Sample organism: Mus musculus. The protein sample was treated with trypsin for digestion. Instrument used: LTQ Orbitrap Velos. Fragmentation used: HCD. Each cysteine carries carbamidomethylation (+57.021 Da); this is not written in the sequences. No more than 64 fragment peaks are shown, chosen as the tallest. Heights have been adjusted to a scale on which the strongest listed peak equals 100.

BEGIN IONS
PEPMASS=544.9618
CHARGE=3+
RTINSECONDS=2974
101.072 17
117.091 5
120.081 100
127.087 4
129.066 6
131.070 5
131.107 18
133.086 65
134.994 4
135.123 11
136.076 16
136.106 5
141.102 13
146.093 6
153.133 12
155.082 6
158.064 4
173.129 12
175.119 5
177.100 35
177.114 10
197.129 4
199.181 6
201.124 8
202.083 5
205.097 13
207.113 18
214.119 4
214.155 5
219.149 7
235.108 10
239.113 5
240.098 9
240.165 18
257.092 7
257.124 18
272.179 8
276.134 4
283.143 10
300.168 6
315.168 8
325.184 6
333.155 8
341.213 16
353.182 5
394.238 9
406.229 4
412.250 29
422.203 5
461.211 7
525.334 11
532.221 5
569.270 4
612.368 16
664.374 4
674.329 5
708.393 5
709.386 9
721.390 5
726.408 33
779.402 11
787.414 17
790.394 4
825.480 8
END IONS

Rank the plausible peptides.
1) GFQQISFVNSIATSK[+6.0201] (very strong, 99%)

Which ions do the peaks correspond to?
y1+ = 153.133, y2+ = 240.165, y3+ = 341.213, y4+ = 412.250, y5+ = 525.334, y6+ = 612.368, y7+ = 726.408, y8+ = 825.480, b2+ = 205.097, b3+ = 333.155, b4+ = 461.211, y1-H2O+ = 135.123, y1-NH3+ = 136.106, y4-H2O+ = 394.238, y7-H2O+ = 708.393, y7-NH3+ = 709.386, b7-H2O+ = 790.394, a2+ = 177.100, internal-IS-CO = 173.129, internal-IS = 201.124, internal-NS = 202.083, internal-SF-CO = 207.113, internal-VN = 214.119, internal-SF = 235.108, internal-QQ = 257.124, internal-FQ = 276.134, internal-NSI = 315.168, imm(Q) = 101.072, imm(F) = 120.081

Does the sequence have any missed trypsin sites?
The peptide contains none.

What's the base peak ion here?
Assignment for m/z 120.081: imm(F), i.e. the immonium ion of phenylalanine.

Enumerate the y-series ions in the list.
y1, y2, y3, y4, y5, y6, y7 and y8.